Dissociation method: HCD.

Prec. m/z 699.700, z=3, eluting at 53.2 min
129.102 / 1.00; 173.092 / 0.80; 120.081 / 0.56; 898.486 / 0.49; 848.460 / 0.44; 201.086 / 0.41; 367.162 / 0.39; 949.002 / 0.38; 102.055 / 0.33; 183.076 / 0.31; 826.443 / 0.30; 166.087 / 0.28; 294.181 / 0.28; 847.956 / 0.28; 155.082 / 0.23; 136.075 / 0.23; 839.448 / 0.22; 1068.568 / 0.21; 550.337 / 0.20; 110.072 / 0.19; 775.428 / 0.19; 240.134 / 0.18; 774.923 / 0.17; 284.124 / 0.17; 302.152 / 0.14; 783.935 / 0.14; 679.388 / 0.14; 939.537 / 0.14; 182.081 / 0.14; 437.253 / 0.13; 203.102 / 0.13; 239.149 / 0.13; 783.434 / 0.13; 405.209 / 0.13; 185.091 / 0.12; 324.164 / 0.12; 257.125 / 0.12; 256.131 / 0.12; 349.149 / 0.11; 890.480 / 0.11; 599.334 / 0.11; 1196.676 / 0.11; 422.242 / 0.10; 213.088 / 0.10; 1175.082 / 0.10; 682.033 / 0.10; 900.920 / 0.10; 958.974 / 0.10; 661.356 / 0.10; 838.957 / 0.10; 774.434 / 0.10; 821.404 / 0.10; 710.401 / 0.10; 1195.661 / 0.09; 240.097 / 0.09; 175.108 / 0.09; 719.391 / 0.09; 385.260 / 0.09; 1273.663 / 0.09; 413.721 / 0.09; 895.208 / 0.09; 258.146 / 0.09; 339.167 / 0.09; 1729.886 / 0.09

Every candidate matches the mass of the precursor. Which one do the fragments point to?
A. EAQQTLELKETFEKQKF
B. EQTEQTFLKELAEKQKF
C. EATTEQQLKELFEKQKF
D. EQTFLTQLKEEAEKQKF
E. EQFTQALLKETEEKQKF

Candidate C, EATTEQQLKELFEKQKF. Counting the matched b and y ions gives 9 for A, 5 for B, 15 for C, 5 for D and 5 for E.

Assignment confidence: high
Ion assignments:
* 173.092 = a_2
* 120.081 = imm. F
* 898.486 = y_14++
* 848.460 = y_13++ M+1
* 201.086 = b_2
* 949.002 = y_15++
* 102.055 = a_1
* 183.076 = b_2-H2O
* 826.443 = y_6
* 166.087 = y_1
* 294.181 = y_2
* 847.956 = y_13++
* 839.448 = y_13-NH3++
* 1068.568 = y_8
* 550.337 = y_4
* 775.428 = y_12-NH3++ M+1
* 240.134 = internal KE-H2O
* 774.923 = y_12-NH3++
* 284.124 = b_3-H2O
* 783.935 = y_12++ M+1
* 679.388 = y_5
* 939.537 = y_7
* 203.102 = internal TT
* 783.434 = y_12++
* 405.209 = y_3-NH3
* 185.091 = internal TT-H2O
* 257.125 = internal QQ
* 1196.676 = y_9
* 422.242 = y_3
* 661.356 = y_5-H2O
* 838.957 = y_13-H2O++
* 774.434 = y_12-H2O++
* 710.401 = y_11-H2O++
* 175.108 = internal TT-CO
* 413.721 = y_6++
* 258.146 = internal KE